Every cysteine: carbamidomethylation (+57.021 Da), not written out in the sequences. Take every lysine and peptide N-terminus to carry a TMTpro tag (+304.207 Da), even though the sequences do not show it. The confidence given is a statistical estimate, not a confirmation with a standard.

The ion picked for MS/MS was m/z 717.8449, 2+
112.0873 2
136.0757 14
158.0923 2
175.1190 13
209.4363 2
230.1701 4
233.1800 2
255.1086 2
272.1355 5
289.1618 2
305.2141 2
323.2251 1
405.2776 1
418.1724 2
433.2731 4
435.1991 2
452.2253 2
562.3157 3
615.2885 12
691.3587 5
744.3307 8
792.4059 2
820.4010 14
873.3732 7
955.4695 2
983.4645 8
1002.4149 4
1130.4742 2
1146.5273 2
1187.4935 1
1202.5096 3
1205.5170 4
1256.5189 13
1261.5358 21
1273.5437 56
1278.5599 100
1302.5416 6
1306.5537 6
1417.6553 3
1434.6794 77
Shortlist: {"QEEEYYNR": "confident, 99%"}
Mods: only the fixed ones; Elemental formula: C56[13C]7H92N14[15N]2O22; Theoretical neutral mass: 1433.6748 Da; Backbone bonds with an ion: 7 of 7; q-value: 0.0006; Source protein: Afadin (AFDN, A0A9F3QVP2); Position in protein: 1253-1260; Protein's organism: Python bivittatus; Neutral mass: 1433.675 Da; Order not fixed by the main ion series: none
What each peak is:
mz,ion
1434.6794,parent
820.4010,b4
136.0757,imm Y
175.1190,y1
615.2885,y4
744.3307,y5
983.4645,b5
873.3732,y6
691.3587,b3
272.1355,y2-NH3
433.2731,b1
1002.4149,y7
562.3157,b2
955.4695,a5
112.0873,imm R-NH3
1146.5273,b6
452.2253,y3
435.1991,y3-NH3
792.4059,a4
158.0923,y1-NH3
289.1618,y2
305.2141,intact tag
405.2776,a1

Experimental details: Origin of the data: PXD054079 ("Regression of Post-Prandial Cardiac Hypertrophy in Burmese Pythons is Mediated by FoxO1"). The sample analysed here came from Python bivittatus. Recorded for this sample: material: heart ventricle tissue; mixed: pooled feeding timepoints (TMT multiplex). The protein sample was treated with trypsin for digestion. MS used: Q Exactive HF-X. These are deconvoluted peaks, so an ion of higher charge, the precursor included, can appear at its 1+ m/z.